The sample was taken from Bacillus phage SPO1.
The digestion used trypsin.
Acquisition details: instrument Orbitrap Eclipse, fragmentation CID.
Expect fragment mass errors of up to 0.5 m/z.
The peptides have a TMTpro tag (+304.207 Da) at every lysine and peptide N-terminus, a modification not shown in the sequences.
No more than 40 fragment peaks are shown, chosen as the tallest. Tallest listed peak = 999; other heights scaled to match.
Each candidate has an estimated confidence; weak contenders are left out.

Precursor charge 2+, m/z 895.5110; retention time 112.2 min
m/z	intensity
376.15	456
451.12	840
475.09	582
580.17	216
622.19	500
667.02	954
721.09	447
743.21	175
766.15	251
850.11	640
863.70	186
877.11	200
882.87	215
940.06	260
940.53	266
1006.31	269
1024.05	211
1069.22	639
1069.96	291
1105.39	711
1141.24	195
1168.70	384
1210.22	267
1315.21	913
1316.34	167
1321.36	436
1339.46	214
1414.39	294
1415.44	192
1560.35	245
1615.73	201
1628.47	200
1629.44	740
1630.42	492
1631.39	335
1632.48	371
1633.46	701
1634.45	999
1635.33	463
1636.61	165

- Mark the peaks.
  451.12  y(1)
580.17  y(2)
667.02  y(3)
766.15  y(4)
940.06  y(6)
1069.22  y(7)
1315.21  y(9)
1414.39  y(10)
376.15  b(1)
475.09  b(2)
622.19  b(3)
721.09  b(4)
850.11  b(5)
1210.22  b(9)
1339.46  b(10)
1006.31  b(7)-H2O
1105.39  b(8)-H2O
1321.36  b(10)-H2O
1316.34  y(9) isotope
1415.44  y(10) isotope

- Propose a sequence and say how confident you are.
  AVFVESSVSEK
ID confidence: secure, 99%

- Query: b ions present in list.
  b1, b2, b3, b4, b5, b9 and b10.

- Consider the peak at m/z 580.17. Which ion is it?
  mz=580.17; ion=y(2); description=the last 2 residues (EK), charge 1+